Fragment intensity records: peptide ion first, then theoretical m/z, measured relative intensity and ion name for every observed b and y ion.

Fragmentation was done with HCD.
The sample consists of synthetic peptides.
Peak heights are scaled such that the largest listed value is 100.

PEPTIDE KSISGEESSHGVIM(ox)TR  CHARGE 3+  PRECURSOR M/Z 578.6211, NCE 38
175.119	26	y(1)+
212.105	5	y(3)++
216.134	22	b(2)+
276.167	18	y(2)+
329.218	7	b(3)+
415.221	36	y(7)++
423.202	16	y(3)+
458.737	10	y(8)++
502.253	9	y(9)++
521.744	9	b(10)++
536.286	34	y(4)+
550.254	19	b(11)++
566.774	8	y(10)++
599.789	11	b(12)++
631.296	11	y(11)++
635.354	14	y(5)+
659.806	27	y(12)++
692.376	100	y(6)+
703.322	92	y(13)++
731.357	11	b(7)+
759.865	25	y(14)++
803.380	28	y(15)++
818.389	7	b(8)+
829.435	24	y(7)+
905.421	16	b(9)+
916.467	16	y(8)+
1003.499	13	y(9)+
1132.542	7	y(10)+
1405.638	10	y(13)+

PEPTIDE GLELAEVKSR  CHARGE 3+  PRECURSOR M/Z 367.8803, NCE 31
171.113	19	b(2)+
175.119	13	y(1)+
245.161	10	y(4)++
262.151	29	y(2)+
300.155	4	b(3)+
309.682	7	y(5)++
345.201	45	y(6)++
390.246	49	y(3)+
401.743	15	y(7)++
466.264	6	y(8)++
489.314	70	y(4)+
618.357	60	y(5)+
689.394	100	y(6)+
802.478	5	y(7)+

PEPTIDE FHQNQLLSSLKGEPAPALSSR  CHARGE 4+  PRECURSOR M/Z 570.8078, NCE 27
175.119	3	y(1)+
262.151	2	y(2)+
285.135	6	b(2)+
315.682	100	y(6)++
328.151	3	b(5)++
349.183	16	y(3)+
384.693	5	b(6)++
413.193	2	b(3)+
441.235	5	b(7)++
462.267	23	y(4)+
484.751	3	b(8)++
494.928	2	b(13)+++
533.304	26	y(5)+
556.807	3	y(11)++
630.357	62	y(6)+
655.295	7	b(5)+
656.865	3	y(13)++
677.367	2	b(12)++
700.381	15	y(14)++
701.394	5	y(7)+
741.889	65	b(13)++
756.923	8	y(15)++
768.379	10	b(6)+
790.415	5	b(14)++
798.447	3	y(8)+
813.465	3	y(16)++
825.934	48	b(15)++
881.463	6	b(7)+
909.979	5	b(17)++
968.495	3	b(8)+
984.511	3	y(10)+
1168.611	2	b(10)+

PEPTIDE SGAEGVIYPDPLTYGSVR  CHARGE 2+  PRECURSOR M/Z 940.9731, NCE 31
145.061	7	b(2)+
175.119	12	y(1)+
216.098	16	b(3)+
345.140	11	b(4)+
402.162	23	b(5)+
418.241	5	y(4)+
501.230	52	b(6)+
581.304	6	y(5)+
614.314	13	b(7)+
682.352	5	y(6)+
777.378	3	b(8)+
892.489	100	y(8)+
1007.516	5	y(9)+
1104.568	67	y(10)+
1267.632	29	y(11)+
1380.716	16	y(12)+
1536.806	2	y(14)+

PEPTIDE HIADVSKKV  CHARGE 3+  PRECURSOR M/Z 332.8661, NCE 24
118.086	3	y(1)+
219.111	1	b(4)++
231.158	10	y(4)++
246.181	18	y(2)+
251.150	27	b(2)+
268.645	1	b(5)++
280.692	42	y(5)++
322.187	10	b(3)+
338.205	2	y(6)++
373.724	8	y(7)++
374.276	10	y(3)+
430.266	8	y(8)++
437.214	100	b(4)+
440.256	9	b(8)++
461.308	49	y(4)+
536.283	11	b(5)+
560.377	3	y(5)+
623.315	3	b(6)+
675.404	4	y(6)+
746.441	4	y(7)+
751.410	3	b(7)+

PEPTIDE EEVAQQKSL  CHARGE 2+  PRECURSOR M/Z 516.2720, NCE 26
132.102	18	y(1)+
219.134	32	y(2)+
259.092	67	b(2)+
302.177	5	y(5)++
337.695	13	y(6)++
347.229	33	y(3)+
358.161	20	b(3)+
387.229	23	y(7)++
407.209	1	b(7)++
429.198	6	b(4)+
450.725	6	b(8)++
451.751	1	y(8)++
475.287	44	y(4)+
557.257	5	b(5)+
603.346	46	y(5)+
674.383	100	y(6)+
685.315	6	b(6)+
773.452	54	y(7)+
813.410	3	b(7)+
900.442	7	b(8)+
902.494	3	y(8)+

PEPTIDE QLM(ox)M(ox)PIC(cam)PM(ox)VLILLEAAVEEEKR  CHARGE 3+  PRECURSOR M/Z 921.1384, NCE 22
242.150	16	b(2)+
303.214	16	y(2)+
389.185	24	b(3)+
536.221	36	b(4)+
746.358	16	b(6)+
860.447	12	y(7)+
928.514	50	y(16)++
931.484	13	y(8)+
1008.529	47	y(17)++
1113.597	100	y(19)++
1187.115	24	y(20)++
1286.695	12	y(11)+

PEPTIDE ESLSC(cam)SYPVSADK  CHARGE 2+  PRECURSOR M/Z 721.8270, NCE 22
147.113	4	y(1)+
217.082	10	b(2)+
262.140	11	y(2)+
330.166	8	b(3)+
333.177	10	y(3)+
417.198	10	b(4)+
420.209	32	y(4)+
513.732	14	y(9)++
519.277	4	y(5)+
557.248	21	y(10)++
577.229	4	b(5)+
613.790	33	y(11)++
616.330	100	y(6)+
657.306	6	y(12)++
664.261	3	b(6)+
779.393	31	y(7)+
827.324	8	b(7)+
866.425	56	y(8)+
924.377	1	b(8)+
1023.445	4	b(9)+
1026.456	47	y(9)+
1110.477	1	b(10)+
1113.488	64	y(10)+
1181.514	1	b(11)+
1226.572	7	y(11)+
1296.541	1	b(12)+
1313.604	1	y(12)+

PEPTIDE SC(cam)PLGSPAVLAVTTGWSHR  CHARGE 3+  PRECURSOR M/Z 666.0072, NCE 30
175.119	10	y(1)+
248.070	61	b(2)+
312.178	2	y(2)+
321.659	2	y(5)++
345.123	2	b(3)+
372.183	3	y(6)++
399.210	11	y(3)+
422.707	7	y(7)++
472.241	3	y(8)++
507.759	3	y(9)++
564.301	3	y(10)++
585.289	8	y(4)+
613.836	3	y(11)++
642.311	21	y(5)+
697.881	22	y(13)++
741.397	7	y(14)++
743.358	28	y(6)+
769.907	24	y(15)++
826.449	10	y(16)++
844.406	55	y(7)+
874.976	100	y(17)++
943.474	35	y(8)+
1014.512	43	y(9)+
1127.596	35	y(10)+
1226.664	7	y(11)+
1394.754	25	y(13)+
1538.807	3	y(15)+

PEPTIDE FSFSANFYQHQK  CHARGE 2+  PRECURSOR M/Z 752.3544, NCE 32
147.113	16	y(1)+
235.108	94	b(2)+
275.171	26	y(2)+
382.176	4	b(3)+
412.230	92	y(3)+
469.208	9	b(4)+
482.735	14	y(7)++
518.254	15	y(8)++
540.289	31	y(4)+
561.770	22	y(9)++
635.304	32	y(10)++
654.288	8	b(6)+
678.820	17	y(11)++
703.352	67	y(5)+
801.357	6	b(7)+
850.421	58	y(6)+
964.464	81	y(7)+
1035.501	60	y(8)+
1122.533	100	y(9)+
1229.537	4	b(10)+
1269.601	39	y(10)+
1356.633	12	y(11)+

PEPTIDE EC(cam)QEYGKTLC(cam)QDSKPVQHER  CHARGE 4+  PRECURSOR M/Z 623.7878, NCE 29
175.119	10	y(1)+
290.081	18	b(2)+
383.204	25	y(6)++
418.139	7	b(3)+
441.220	9	y(3)+
447.251	7	y(7)++
461.886	13	y(11)+++
490.767	32	y(8)++
548.281	13	y(9)++
569.279	12	y(4)+
575.962	8	y(14)+++
594.969	63	y(15)+++
612.310	23	y(10)++
649.323	94	y(16)+++
692.325	100	y(11)++
692.337	100	y(17)+++
735.024	33	y(18)+++
748.867	16	y(12)++
765.400	59	y(6)+
788.367	7	y(19)+++
799.391	38	y(13)++
891.949	9	y(15)++
973.481	7	y(16)++

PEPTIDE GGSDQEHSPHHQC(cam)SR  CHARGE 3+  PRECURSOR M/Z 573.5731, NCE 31
115.050	14	b(2)+
202.082	22	b(3)+
344.153	100	y(5)++
412.683	41	y(6)++
422.182	22	y(3)+
461.209	59	y(7)++
504.725	43	y(8)++
516.710	32	b(10)++
550.240	67	y(4)+
573.255	86	y(9)++
637.776	50	y(10)++
687.299	51	y(5)+
701.805	30	y(11)++
759.319	49	y(12)++
921.411	34	y(7)+
1032.413	32	b(10)+

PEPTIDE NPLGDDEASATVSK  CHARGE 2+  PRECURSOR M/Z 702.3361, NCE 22
147.113	3	y(1)+
212.103	24	b(2)+
234.145	18	y(2)+
325.187	46	b(3)+
333.213	7	y(3)+
382.208	9	b(4)+
434.261	9	y(4)+
497.235	5	b(5)+
505.298	6	y(5)+
540.246	1	y(11)++
592.330	13	y(6)+
596.788	33	y(12)++
612.262	4	b(6)+
645.315	80	y(13)++
663.367	14	y(7)+
741.305	4	b(7)+
792.410	9	y(8)+
812.342	4	b(8)+
899.374	2	b(9)+
907.437	11	y(9)+
970.411	3	b(10)+
1022.464	21	y(10)+
1071.459	2	b(11)+
1079.485	100	y(11)+
1170.527	3	b(12)+
1192.569	17	y(12)+
1257.559	1	b(13)+
1289.622	1	y(13)+

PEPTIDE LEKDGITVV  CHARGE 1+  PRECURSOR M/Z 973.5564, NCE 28
486.256	29	b(4)+
543.277	24	b(5)+
656.361	100	b(6)+
731.430	31	y(7)+
757.409	55	b(7)+
856.477	84	b(8)+